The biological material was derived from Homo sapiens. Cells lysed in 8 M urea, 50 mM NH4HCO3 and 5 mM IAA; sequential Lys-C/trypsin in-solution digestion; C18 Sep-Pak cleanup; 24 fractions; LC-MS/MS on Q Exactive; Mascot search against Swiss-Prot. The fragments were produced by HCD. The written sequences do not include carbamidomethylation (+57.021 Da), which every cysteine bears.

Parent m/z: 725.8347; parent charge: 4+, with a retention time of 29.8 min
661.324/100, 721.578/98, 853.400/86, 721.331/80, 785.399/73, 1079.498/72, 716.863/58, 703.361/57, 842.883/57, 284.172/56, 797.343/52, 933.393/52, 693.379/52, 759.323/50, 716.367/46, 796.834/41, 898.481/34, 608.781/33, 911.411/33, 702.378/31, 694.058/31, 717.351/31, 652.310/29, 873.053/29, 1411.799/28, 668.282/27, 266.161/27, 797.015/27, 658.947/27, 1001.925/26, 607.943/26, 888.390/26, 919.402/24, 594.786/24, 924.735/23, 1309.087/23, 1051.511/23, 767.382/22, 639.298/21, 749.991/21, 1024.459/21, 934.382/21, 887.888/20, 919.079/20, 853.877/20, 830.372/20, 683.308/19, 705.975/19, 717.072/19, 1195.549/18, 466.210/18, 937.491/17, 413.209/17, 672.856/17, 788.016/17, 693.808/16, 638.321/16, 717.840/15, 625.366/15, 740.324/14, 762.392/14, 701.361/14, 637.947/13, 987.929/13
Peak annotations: y2-H2O+ (266.161); y2+ (284.172); y14+++ (607.943); b9++ (608.781); y5+ (625.366); b15+++ (668.282); y16+++ (683.308); b16+++ (705.975); p-H2O++++ (721.331); p-NH3++++ (721.578); b17+++ (759.323); y6-H2O+ (767.382); y6+ (785.399); b12++ (796.834); b18+++ (797.015); b18+++ M+1 (797.343); y13++ (842.883); b6+ (853.400); b20+++ (873.053); y7+ (898.481); y14++ (911.411); b14++ (933.393); b15++ (1001.925); y16++ (1024.459); b8+ (1079.498); b20++ (1309.087)
Putative peptide: LREFFCPEHSECICHICLVEHK
Confidence: firm
Other possibilities: none found
Mods: only the fixed ones; Elemental formula: C125H190N36O36S4; Intensity explained: 53%; Bond coverage: 10 of 21; Protein: E3 ubiquitin/ISG15 ligase TRIM25 (TRIM25, Q14258); Location: 163-184; Taxon: Homo sapiens; Observed mass: 2899.310 Da